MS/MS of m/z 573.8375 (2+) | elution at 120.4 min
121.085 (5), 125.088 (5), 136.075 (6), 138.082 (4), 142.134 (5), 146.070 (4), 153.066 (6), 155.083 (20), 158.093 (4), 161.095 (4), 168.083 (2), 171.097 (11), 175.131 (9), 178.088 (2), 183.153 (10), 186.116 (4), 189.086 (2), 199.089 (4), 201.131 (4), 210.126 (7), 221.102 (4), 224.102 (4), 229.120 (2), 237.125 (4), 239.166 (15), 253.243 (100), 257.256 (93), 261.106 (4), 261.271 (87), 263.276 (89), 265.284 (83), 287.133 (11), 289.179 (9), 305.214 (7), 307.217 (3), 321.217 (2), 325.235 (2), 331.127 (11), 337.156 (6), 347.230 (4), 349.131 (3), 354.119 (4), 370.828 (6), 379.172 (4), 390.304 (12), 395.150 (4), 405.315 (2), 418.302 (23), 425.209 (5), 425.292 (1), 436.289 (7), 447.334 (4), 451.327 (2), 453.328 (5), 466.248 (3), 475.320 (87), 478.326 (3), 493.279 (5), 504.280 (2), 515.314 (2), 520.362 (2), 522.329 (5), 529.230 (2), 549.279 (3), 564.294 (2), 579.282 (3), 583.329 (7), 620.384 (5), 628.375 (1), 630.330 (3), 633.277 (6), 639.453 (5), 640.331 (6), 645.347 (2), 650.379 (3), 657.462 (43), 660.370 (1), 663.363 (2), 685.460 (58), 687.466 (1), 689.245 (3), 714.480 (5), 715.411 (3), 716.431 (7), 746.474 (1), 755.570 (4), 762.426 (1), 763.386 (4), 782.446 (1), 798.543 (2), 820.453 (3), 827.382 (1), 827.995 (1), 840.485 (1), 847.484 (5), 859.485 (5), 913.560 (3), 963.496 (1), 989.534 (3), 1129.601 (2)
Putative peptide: [TMTpro]-IGPILDTN (prob. 90%)
PTMs: a TMTpro tag on the N-terminus
Molecular formula: C45[13C]7H88N10[15N]2O16
Theoretical neutral mass: 1145.6617 Da
Bond coverage: 5 of 7
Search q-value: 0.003
Organism: Cricetulus griseus
Precursor neutral mass: 1145.660 Da
Cleavage: one end was not made by the enzyme
Peaks accounted for: 349.131 y3; 418.302 b1; 475.320 b2; 685.460 b4; 798.543 b5; 913.560 b6; 331.127 y3-H2O; 390.304 a1; 657.462 a4; 305.214 tag ion

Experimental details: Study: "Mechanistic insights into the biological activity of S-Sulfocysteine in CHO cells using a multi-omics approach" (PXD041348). Organism of origin: Cricetulus griseus. Sample details: run type: fraction series; strain: CHO-K1 GS; material: cells; extract: tryptic peptides, high pH reversed-phase fraction; fraction: fraction 2. Proteolytic enzyme: trypsin. Run on timsTOF Pro.